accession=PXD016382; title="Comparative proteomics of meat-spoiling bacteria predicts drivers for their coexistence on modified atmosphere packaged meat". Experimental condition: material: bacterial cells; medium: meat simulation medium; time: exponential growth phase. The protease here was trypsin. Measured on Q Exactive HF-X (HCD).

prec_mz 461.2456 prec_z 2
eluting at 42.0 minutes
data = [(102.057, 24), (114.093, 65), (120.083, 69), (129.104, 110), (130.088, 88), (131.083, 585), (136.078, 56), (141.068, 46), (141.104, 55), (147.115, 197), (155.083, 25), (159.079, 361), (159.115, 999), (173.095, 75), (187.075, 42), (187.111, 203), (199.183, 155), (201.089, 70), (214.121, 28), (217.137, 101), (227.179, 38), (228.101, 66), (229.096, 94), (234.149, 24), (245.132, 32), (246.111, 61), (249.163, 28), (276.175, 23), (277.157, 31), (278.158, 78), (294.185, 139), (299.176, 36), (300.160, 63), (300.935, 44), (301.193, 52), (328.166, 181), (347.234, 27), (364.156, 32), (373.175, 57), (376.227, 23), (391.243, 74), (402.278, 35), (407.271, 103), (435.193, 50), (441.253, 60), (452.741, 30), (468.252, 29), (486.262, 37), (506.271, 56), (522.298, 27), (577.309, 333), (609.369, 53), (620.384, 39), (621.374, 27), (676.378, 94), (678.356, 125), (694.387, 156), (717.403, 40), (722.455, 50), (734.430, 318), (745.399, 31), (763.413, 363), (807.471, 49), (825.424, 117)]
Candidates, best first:
- SASVADLMK, very high
Modifications: none; Elemental formula: C38H68N10O14S; Theoretical neutral mass: 920.4637 Da; Mass error: +14.0 ppm; Bond coverage: 7 of 8
Explained peaks:
y1+ 147.115
y2+ 278.158
y3+ 391.243
y4+ 506.271
y5+ 577.309
y6+ 676.378
y7+ 763.413
b2+ 159.079
b3+ 246.111
y1-H2O+ 129.104
y1-NH3+ 130.088
y7-H2O+ 745.399
b2-H2O+ 141.068
b3-H2O+ 228.101
a2+ 131.083
int ADL 300.160
int SVAD 373.175